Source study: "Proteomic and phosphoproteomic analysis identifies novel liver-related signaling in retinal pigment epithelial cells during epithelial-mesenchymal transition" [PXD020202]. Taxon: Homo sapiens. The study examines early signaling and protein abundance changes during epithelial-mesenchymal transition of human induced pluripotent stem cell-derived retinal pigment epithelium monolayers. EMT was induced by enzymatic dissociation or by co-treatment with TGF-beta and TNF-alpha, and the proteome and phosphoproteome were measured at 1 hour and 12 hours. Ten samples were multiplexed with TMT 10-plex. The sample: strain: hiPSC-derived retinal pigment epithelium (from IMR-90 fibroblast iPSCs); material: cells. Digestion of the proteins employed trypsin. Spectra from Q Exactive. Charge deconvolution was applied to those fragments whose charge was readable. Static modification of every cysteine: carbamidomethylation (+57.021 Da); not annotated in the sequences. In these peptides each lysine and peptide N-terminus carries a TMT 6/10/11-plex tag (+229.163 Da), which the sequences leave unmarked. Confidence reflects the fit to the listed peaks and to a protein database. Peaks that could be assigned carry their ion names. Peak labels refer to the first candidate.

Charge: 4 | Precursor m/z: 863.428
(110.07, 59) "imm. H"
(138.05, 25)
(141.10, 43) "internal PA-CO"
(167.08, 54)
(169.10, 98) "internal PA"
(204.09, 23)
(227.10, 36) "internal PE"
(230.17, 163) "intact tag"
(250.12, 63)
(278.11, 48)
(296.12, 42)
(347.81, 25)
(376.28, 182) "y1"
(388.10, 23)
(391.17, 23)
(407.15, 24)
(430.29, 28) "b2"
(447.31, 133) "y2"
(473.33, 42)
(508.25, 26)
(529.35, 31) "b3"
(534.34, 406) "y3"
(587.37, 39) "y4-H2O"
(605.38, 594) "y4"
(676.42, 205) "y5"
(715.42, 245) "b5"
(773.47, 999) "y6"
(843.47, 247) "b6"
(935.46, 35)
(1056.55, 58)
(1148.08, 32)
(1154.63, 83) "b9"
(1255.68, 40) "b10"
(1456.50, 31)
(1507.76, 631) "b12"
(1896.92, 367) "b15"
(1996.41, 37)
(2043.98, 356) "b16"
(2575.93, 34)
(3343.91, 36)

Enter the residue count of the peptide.
Length: 27 residues.

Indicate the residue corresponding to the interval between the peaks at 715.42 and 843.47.
Observed difference: 128.05. Matching residue: glutamine (Q). Residue mass: 128.06.

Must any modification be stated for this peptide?
Reportable modification: yes; phosphorylation on S19.

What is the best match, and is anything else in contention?
- LSVGEQPDVTHDPYEFLQS(+79.97)PEPAASAK (secure, 99%)